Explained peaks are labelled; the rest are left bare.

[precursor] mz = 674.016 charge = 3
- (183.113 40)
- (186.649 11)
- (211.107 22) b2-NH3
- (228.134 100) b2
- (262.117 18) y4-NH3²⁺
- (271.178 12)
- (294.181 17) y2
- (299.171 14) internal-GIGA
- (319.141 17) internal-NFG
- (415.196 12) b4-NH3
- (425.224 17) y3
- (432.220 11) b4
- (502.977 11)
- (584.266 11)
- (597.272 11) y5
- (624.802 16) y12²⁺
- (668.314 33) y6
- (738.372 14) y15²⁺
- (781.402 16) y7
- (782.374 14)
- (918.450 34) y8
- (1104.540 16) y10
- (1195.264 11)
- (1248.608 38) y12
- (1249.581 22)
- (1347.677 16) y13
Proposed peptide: LNFGIGAVGSSVHLAGDMFK
Estimated probability: 99%
Modifications: none
Formula: C91H142N24O26S
Explained intensity: 76%
Cleavages seen: 12 of 19
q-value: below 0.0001
Source protein: Extra-cytoplasmic solute receptor (bug, Q1LAU8)
Precursor neutral mass: 2019.026 Da

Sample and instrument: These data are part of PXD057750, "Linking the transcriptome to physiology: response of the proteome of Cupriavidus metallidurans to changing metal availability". The sample was prepared from Cupriavidus metallidurans CH34. Sample conditions: medium: Tris-buffered mineral salt medium with sodium gluconate. The digestion used trypsin. The peptide ions were fragmented by HCD; the mass spectrometer was Orbitrap Exploris 480.